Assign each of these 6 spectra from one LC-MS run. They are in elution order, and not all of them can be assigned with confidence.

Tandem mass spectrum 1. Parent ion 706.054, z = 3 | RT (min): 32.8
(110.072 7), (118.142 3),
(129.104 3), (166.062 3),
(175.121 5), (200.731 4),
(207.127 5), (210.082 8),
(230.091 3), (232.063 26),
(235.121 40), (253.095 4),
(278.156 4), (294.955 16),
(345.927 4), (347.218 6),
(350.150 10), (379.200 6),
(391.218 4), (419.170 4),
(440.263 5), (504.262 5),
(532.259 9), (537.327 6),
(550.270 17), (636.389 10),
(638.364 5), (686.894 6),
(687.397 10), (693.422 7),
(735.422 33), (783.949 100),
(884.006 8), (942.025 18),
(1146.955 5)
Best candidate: PHDSLPPPSPTTPVPAPRPR, probable
Peak identities: y(1) +R at 175.121, y(6) at 693.422, y(6)^2 at 347.218, y(12)^2 at 638.364, y(13)^2 +P at 686.894, y(14)^2 +P at 735.422, y(15)^2 +P at 783.949, y(17)^2 +SL at 884.006, b(2) +PH at 235.121, b(3) +D at 350.150, b(5) +SL at 550.270, b(4)-18 at 419.170, b(5)-18 at 532.259, a(2) at 207.127, int HD at 253.095, int PPPS at 379.200, imm(H) at 110.072, y(13)^2 iso1 at 687.397

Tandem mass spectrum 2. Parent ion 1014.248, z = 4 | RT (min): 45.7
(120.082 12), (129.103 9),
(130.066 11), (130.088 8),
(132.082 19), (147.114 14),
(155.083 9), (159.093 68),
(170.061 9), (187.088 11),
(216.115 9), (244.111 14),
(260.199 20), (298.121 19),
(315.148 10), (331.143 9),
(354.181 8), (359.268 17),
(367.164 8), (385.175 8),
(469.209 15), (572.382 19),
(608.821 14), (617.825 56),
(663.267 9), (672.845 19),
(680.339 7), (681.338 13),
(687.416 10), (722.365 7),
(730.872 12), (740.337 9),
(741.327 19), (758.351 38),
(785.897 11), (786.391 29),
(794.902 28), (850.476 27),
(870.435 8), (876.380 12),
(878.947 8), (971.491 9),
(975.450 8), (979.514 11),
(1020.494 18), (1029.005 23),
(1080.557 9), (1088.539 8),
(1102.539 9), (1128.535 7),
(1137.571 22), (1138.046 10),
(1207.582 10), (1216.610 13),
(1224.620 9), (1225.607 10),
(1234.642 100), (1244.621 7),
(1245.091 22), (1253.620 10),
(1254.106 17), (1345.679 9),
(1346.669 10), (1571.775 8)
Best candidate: QATADRDPAGLQHVQPAGQDFSASGWQPGTEYDNVVLK, secure
Peak identities: y(1) +K at 147.114, y(2) +L at 260.199, y(3) +V at 359.268, y(5) +NV at 572.382, y(6) +D at 687.416, y(7) +Y at 850.476, y(8) +E at 979.514, y(9) +T at 1080.557, y(11) +PG at 1234.642, y(11)^2 at 617.825, b(7) at 758.351, b(13)^2 at 681.338, b(14)^2 +V at 730.872, b(15)^2 +Q at 794.902, b(17)^2 +PA at 878.947, b(19)^2 +GQ at 971.491, b(20)^2 +D at 1029.005, b(21)^2 +F at 1102.539, y(1)-18 at 129.103, y(1)-17 at 130.088, y(11)-18^2 at 608.821, y(12)-17 at 1345.679, y(12)-18^2 at 672.845, b(4)-18 at 354.181, b(5)-18 at 469.209, b(7)-18 at 740.337, b(7)-17 at 741.327, b(12)-17 at 1207.582, b(14)-17^2 at 722.365, b(15)-17 at 1571.775, b(15)-18^2 at 785.897, b(15)-17^2 at 786.391, b(17)-17^2 at 870.435, b(20)-17^2 at 1020.494, b(25)-17^2 at 1245.091, int PG at 155.083, int GW-28 at 216.115, int GW at 244.111, int WQ at 315.148, int SGW at 331.143, int PGTE at 385.175, int PGTEYD at 663.267, imm(F) at 120.082, imm(W) at 159.093

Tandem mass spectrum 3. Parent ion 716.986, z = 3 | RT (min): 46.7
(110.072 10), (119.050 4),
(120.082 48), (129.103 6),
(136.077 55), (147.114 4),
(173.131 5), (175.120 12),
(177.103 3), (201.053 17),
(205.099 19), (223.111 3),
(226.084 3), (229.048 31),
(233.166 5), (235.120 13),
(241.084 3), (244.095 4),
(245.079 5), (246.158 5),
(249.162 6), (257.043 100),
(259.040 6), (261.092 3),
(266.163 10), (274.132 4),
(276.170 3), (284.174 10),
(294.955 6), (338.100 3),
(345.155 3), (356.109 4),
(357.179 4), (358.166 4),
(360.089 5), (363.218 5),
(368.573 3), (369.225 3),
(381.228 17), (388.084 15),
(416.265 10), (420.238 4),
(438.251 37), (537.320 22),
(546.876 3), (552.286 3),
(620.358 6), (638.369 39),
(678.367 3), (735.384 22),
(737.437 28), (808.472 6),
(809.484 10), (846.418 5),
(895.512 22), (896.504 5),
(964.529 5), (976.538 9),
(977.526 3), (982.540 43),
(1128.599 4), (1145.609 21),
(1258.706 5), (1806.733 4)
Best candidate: PC[+57.0215]MEEN[+0.9840]ELYSSAVTVGPHK, favoured or PC[+57.0215]MEENELYSSAVTVGPHK with an M+1 precursor, outside chance
Peak identities for the first candidate: y(1) +K at 147.114, y(2) +H at 284.174, y(3) +P at 381.228, y(4) +G at 438.251, y(5) +V at 537.320, y(6) +T at 638.369, y(7) +V at 737.437, y(7)^2 at 369.225, y(8) +A at 808.472, y(9) +S at 895.512, y(10) +S at 982.540, y(11) +Y at 1145.609, y(1)-18 at 129.103, y(2)-18 at 266.163, y(3)-18 at 363.218, y(4)-18 at 420.238, y(6)-18 at 620.358, y(10)-18 at 964.529, int PH at 235.120, int EN[+0.9840] at 245.079, int ME at 261.092, int N[+0.9840]EL at 358.166, imm(H) at 110.072, imm(Y) at 136.077

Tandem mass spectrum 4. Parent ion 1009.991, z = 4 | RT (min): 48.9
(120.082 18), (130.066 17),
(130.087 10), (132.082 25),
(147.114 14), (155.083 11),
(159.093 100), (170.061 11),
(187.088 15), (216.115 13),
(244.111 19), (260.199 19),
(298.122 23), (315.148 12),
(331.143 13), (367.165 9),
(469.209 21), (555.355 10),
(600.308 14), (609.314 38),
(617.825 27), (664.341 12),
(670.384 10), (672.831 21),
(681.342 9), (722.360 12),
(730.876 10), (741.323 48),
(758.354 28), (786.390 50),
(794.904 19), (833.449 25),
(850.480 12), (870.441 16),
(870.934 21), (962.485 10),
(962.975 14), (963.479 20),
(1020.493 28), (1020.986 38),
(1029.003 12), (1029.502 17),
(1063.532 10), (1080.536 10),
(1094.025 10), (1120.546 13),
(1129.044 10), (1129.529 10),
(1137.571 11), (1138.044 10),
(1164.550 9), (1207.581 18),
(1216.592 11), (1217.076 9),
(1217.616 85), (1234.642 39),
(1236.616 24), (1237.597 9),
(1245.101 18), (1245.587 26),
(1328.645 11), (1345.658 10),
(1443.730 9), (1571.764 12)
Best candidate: [-17.0265]-QATADRDPAGLQHVQPAGQDFSASGWQPGTEYDNVVLK, probable
Peak identities: y(1) +K at 147.114, y(2) +L at 260.199, y(7) at 850.480, y(11) at 1234.642, y(11)^2 at 617.825, b(7) at 741.323, b(12) at 1207.581, b(13)^2 +H at 672.831, b(14)^2 +V at 722.360, b(15) +Q at 1571.764, b(15)^2 at 786.390, b(17)^2 +PA at 870.441, b(19)^2 +GQ at 962.975, b(20)^2 +D at 1020.493, b(21)^2 +F at 1094.025, y(1)-17 at 130.087, y(5)-17 at 555.355, y(6)-17 at 670.384, y(7)-17 at 833.449, y(8)-17 at 962.485, y(9)-17 at 1063.532, y(11)-17 at 1217.616, y(11)-17^2 at 609.314, b(23)-17^2 at 1164.550, a(2) at 155.083, int GW-28 at 216.115, int GW at 244.111, int WQ at 315.148, int SGW at 331.143, int PAGQD at 469.209, imm(F) at 120.082, imm(W) at 159.093, b(17)^2 iso1 at 870.934, b(19)^2 iso1 at 963.479, b(20)^2 iso1 at 1020.986

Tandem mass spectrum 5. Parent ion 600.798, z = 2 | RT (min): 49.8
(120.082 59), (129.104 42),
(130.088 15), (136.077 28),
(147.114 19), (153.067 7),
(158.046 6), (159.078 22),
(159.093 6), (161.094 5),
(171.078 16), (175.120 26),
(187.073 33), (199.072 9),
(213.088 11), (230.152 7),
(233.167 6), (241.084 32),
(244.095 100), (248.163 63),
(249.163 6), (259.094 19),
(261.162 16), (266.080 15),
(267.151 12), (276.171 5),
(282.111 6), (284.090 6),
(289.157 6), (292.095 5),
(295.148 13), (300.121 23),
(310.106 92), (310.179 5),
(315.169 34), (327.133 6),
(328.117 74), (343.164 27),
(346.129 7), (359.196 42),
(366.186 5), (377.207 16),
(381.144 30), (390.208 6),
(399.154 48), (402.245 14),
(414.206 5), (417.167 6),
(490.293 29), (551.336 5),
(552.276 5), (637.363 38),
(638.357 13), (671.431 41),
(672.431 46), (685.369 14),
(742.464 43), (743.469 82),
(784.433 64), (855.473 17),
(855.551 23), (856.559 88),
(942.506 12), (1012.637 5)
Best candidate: [+42.0106]-DTSAFFLETK, secure
Peak identities: y(1) +K at 147.114, y(2) +T at 248.163, y(3) +E at 377.207, y(4) +L at 490.293, y(5) +F at 637.363, y(6) +F at 784.433, y(7) +A at 855.473, y(8) +S at 942.506, b(1) +[+42.0106]-D at 158.046, b(2) +T at 259.094, b(3) +S at 346.129, b(4) +A at 417.167, y(1)-18 at 129.104, y(1)-17 at 130.088, y(2)-18 at 230.152, y(3)-18 at 359.196, y(5)-18^2 at 310.179, b(2)-18 at 241.084, b(3)-18 at 328.117, b(4)-18 at 399.154, int AFF at 366.186, int FLE at 390.208, imm(F) at 120.082

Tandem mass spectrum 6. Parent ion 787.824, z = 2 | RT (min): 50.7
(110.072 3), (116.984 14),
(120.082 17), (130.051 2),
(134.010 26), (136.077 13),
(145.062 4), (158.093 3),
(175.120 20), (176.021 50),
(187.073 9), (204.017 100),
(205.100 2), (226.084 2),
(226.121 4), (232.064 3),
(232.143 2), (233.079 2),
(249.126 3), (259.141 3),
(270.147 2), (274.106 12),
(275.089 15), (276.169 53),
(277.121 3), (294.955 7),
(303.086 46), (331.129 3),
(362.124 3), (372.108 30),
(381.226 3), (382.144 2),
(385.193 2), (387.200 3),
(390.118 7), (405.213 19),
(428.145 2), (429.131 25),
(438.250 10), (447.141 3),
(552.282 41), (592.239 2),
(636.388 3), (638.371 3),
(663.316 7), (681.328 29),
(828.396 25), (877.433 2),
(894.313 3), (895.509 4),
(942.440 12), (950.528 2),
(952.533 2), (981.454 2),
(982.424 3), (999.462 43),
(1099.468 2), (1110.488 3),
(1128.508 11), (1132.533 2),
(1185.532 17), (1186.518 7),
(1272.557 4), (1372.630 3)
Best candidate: [+43.0058]-C[+57.0215]VSGEGNFEFETR, probable
Peak identities: y(1) +R at 175.120, y(2) +T at 276.169, y(3) +E at 405.213, y(4) +F at 552.282, y(5) +E at 681.328, y(6) +F at 828.396, y(7) +N at 942.440, y(8) +G at 999.462, y(9) +E at 1128.508, y(10) +G at 1185.532, y(11) +S at 1272.557, y(1)-17 at 158.093, y(2)-17 at 259.141, y(3)-18 at 387.200, y(5)-18 at 663.316, y(8)-18 at 981.454, y(9)-18 at 1110.488, int SG at 145.062, int GE at 187.073, int FE-28 at 249.126, int SGE at 274.106, int FE at 277.121, int SGEG at 331.129, imm(F) at 120.082

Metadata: The sample originates from Homo sapiens. Proteolysis was carried out with trypsin. Peptides were fragmented with HCD.